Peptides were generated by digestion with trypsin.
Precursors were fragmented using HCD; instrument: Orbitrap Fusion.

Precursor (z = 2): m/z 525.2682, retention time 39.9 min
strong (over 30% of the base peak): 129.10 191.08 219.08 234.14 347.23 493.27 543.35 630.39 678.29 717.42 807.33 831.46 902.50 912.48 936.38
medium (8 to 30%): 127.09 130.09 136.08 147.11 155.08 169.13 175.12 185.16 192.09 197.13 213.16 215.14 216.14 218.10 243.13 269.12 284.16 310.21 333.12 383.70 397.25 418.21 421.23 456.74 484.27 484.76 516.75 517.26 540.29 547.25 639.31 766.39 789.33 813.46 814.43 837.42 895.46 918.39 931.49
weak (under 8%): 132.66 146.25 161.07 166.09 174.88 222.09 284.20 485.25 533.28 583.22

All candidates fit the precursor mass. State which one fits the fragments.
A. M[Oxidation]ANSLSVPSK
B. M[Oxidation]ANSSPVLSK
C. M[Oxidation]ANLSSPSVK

Candidate B. Matched b and y ions stand at 8 for A, 10 for B and 6 for C.

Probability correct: 99%
Identified fragments:
191.08 a2
831.46 y8
543.35 y5
717.42 y7
234.14 y2
347.23 y3
219.08 b2
630.39 y6
129.10 y1-H2O
902.50 y9
493.27 precursor-CH4SO++
147.11 y1
814.43 y8-NH3
310.21 internal PVL
639.31 b7-CH4SO
130.09 y1-NH3
185.16 internal VL-CO
333.12 b3
213.16 internal VL
197.13 internal PV
169.13 internal PV-CO
269.12 b3-CH4SO
284.16 internal SPV
155.08 b2-CH4SO
216.14 y2-H2O
192.09 a2 isotope
397.25 internal SPVL
Looks chimeric with: IEEMENER, charge 2, m/z 525.23; its peaks: y1 175.12, b2 243.13, y3 418.21, y4 547.25, y5 678.29, y6 807.33, y7 936.38